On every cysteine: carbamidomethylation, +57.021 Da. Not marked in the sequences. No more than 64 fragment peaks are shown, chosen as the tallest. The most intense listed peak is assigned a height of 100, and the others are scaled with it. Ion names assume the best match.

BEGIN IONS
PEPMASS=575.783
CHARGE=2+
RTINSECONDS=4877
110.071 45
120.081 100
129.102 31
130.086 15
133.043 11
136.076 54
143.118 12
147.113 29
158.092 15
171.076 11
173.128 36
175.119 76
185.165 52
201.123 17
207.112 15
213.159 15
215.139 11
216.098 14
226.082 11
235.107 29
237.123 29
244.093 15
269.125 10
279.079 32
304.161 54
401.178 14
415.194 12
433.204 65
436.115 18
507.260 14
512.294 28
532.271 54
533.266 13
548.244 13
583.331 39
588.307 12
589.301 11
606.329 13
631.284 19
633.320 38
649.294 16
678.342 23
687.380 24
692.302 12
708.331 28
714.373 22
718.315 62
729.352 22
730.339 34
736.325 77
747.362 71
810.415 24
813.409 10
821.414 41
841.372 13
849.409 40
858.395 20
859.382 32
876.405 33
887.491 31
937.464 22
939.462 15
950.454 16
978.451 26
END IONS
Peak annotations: y1 = 147.113, y4 = 507.260, y5 = 606.329, y7 = 810.415, y8 = 939.462, y1-H2O = 129.102, y1-NH3 = 130.086, y5-NH3 = 589.301, imm. F = 120.081, imm. C(cam) = 133.043
Top hit: NPEGFVCSLK
Est. probability: 0.90
Could also be: none
Chemical formula: C50H79N13O16S
Bonds covered: 5 of 9
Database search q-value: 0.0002
Protein: Decapping and exoribonuclease protein (Dxo, O70348)
Protein positions: 295-304
Protein's organism: Mus musculus
Residues the ladder does not order: N1-P2, G4-F5, C7-L9
Likely also present: ERDFTSLENTVEER (3+), giving y1 = 175.119, y2 = 304.161, b3 = 401.178, y3 = 433.204, y4 = 532.271, b4 = 548.244, y5 = 633.320, b5 = 649.294, b6 = 736.325, y6 = 747.362, b7 = 849.409, y7 = 876.405, b8 = 978.451

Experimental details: Taxonomy: Mus musculus. Protease: trypsin. The mass spectrometer used was Orbitrap Exploris 480, with HCD as the fragmentation method.